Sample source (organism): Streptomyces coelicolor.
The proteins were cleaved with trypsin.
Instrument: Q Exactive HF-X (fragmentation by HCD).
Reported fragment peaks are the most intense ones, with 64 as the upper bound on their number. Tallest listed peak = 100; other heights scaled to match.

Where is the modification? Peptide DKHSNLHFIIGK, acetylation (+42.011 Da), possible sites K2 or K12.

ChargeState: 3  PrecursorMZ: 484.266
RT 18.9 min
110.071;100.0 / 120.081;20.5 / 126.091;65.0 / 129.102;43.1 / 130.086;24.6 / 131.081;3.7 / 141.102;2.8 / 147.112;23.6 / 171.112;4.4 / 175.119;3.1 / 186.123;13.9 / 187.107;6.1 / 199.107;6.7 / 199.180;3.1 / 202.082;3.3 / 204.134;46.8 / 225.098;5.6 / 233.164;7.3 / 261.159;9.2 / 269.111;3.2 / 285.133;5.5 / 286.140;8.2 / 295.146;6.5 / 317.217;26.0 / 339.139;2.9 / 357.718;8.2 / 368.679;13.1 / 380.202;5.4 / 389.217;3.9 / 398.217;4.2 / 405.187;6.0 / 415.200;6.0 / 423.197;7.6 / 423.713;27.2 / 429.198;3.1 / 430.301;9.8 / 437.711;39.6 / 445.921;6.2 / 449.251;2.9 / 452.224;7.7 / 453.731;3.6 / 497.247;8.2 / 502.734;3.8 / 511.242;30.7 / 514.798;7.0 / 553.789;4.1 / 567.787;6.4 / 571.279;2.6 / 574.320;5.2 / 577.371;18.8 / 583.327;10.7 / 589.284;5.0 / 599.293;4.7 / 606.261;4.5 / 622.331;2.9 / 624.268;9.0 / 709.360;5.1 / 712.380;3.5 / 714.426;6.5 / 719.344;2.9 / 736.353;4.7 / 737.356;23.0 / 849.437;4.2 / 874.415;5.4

With the modification at K2, the peptide reads DK[+42.0106]HSNLHFIIGK. Take y(2) at 204.134, b(7)^2 at 437.711 and b(8)^2 at 511.242: this evidence fits K2 and not K12.

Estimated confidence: 99%
Fragment matches: y(1) 147.112, y(2) 204.134, y(3) 317.217, y(4) 430.301, y(5) 577.371, y(6) 714.426, y(6)^2 357.718, y(9)^2 514.798, y(10)^2 583.327, y(10)^3 389.217, y(11)^3 445.921, b(2) 286.140, b(3) 423.197, b(5) 624.268, b(6) 737.356, b(7) 874.415, b(7)^2 437.711, b(8)^2 511.242, b(9)^2 567.787, y(1)-H2O 129.102, y(1)-NH3 130.086, y(2)-H2O 186.123, y(2)-NH3 187.107, y(10)-H2O^2 574.320, b(2)-NH3 269.111, b(3)-H2O 405.187, b(5)-H2O 606.261, b(6)-H2O 719.344, b(7)-NH3^2 429.198, b(8)-NH3^2 502.734, a(6) 709.360, int(IG) 171.112, int(SN) 202.082, int(HS) 225.098, int(FI-CO) 233.164, int(FI) 261.159, int(HF) 285.133, int(HSN) 339.139, int(LHF) 398.217, int(HSNL) 452.224, immonium H 110.071, immonium F 120.081, immonium K(ac)-NH3 126.091